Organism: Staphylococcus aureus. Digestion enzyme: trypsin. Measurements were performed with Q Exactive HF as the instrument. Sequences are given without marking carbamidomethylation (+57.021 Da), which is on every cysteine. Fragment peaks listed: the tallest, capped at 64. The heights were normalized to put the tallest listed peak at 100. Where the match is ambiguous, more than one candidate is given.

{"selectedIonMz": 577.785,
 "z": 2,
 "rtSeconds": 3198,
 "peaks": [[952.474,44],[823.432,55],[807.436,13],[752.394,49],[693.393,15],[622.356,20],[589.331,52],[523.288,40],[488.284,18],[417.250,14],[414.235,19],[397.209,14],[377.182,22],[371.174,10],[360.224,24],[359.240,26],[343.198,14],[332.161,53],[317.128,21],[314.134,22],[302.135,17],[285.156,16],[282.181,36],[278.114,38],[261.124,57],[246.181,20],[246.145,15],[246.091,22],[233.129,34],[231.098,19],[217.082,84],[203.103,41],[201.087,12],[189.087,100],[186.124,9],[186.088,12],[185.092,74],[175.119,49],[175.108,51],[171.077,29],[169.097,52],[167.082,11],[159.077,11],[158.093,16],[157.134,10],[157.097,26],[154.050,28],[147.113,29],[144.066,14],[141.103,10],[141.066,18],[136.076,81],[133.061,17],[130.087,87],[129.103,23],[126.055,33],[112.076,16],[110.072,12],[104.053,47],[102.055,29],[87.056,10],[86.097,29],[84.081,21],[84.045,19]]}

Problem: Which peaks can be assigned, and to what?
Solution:
y1 +R 175.119
y3 +AL 359.240
y4 +E 488.284
y5 +T 589.331
y6 +Y 752.394
y7 +A 823.432
y8 +E 952.474
b2 +TT 203.103
y1-NH3 158.093
b2-H2O 185.092
b3-H2O 314.134
a2 175.108
int(TEA) 302.135
immonium E-H2O 84.045
immonium L/I 86.097
immonium E 102.055
immonium Y 136.076

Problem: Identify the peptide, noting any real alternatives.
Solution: TTEAYTEALR
P(correct): 90%

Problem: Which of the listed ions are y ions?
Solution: y1, y3, y4, y5, y6, y7 and y8.

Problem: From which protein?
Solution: BCCT family transporter (CNH36_07230, A0AAU8WR25), residues 131 to 140 (other genes whose proteins hold it: 5).